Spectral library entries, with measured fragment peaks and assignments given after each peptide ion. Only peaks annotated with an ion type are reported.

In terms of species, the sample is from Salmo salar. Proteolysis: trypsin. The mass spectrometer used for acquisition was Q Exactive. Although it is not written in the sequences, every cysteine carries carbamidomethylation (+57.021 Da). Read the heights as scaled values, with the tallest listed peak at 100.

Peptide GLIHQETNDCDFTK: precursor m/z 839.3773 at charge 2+
248.16 65 [y2], 251.15 41 [internal IH], 266.12 61 [internal HQ], 379.21 11 [internal IHQ], 393.26 55 [a4], 395.23 57 [y3]
421.26 69 [b4], 510.26 30 [y4], 549.32 33 [b5], 670.29 62 [y5], 678.36 33 [b6], 697.78 99 [y11(2+)]
779.40 12 [b7], 785.31 32 [y6], 882.32 8 [y7-NH3], 893.45 10 [b8], 899.35 11 [y7], 1008.47 23 [b9]
1111.43 33 [y9-H2O], 1129.44 100 [y9], 1168.50 10 [b10], 1239.50 35 [y10-H2O], 1240.48 74 [y10-NH3], 1257.51 59 [y10]
1266.50 11 [b11-NH3], 1283.52 39 [b11], 1394.56 60 [y11]
Match confidence: confident